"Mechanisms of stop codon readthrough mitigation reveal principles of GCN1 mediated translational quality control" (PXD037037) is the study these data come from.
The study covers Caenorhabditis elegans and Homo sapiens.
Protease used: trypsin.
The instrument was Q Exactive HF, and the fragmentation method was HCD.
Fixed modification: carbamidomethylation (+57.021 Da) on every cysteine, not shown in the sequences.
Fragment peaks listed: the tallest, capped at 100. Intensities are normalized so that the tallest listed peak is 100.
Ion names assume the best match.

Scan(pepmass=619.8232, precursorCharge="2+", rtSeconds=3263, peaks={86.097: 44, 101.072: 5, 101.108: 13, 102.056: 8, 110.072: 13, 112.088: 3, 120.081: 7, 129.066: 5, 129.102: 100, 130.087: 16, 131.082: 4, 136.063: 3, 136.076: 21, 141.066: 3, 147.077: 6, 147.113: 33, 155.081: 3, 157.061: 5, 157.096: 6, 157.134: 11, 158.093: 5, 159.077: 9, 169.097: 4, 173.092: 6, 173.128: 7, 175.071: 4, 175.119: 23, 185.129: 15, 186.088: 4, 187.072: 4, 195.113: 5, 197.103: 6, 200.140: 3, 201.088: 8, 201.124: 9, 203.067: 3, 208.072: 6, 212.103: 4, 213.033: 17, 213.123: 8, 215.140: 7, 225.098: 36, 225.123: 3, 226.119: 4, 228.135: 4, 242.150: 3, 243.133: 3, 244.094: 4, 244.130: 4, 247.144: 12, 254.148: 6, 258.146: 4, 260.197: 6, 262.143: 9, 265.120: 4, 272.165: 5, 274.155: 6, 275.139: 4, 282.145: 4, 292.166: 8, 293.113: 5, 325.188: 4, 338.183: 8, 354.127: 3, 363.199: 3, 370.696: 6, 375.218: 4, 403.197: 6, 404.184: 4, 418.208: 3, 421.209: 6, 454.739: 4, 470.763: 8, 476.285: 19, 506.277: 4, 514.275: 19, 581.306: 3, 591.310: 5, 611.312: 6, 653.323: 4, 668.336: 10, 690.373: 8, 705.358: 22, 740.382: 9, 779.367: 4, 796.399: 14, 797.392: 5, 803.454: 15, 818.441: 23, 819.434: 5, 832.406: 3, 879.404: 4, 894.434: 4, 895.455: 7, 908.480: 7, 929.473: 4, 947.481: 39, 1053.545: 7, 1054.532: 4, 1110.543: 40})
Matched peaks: 175.119 -> y(1) +R | 363.199 -> y(3) +TS | 476.285 -> y(4) +L | 591.310 -> y(5) +D | 705.358 -> y(6) +N | 818.441 -> y(7) +I | 947.481 -> y(8) +E | 1110.543 -> y(9) +Y | 292.166 -> b(2) +KY | 421.209 -> b(3) +E | 158.093 -> y(1)-17 | 929.473 -> y(8)-18 | 274.155 -> b(2)-18 | 275.139 -> b(2)-17 | 403.197 -> b(3)-18 | 404.184 -> b(3)-17 | 101.108 -> a(1) | 611.312 -> prec-17^2 | 86.097 -> imm. L/I | 102.056 -> imm. E | 112.088 -> imm. R-17 | 136.076 -> imm. Y
Peptide call: KYEINDLTSR
Certainty: 99%
Alternatives: n/a
Modified residues: none; Molecular formula: C53H87N15O19; Calculated monoisotopic mass: 1237.6303 Da; Intensity explained: 33%; Bond coverage: 8 of 9; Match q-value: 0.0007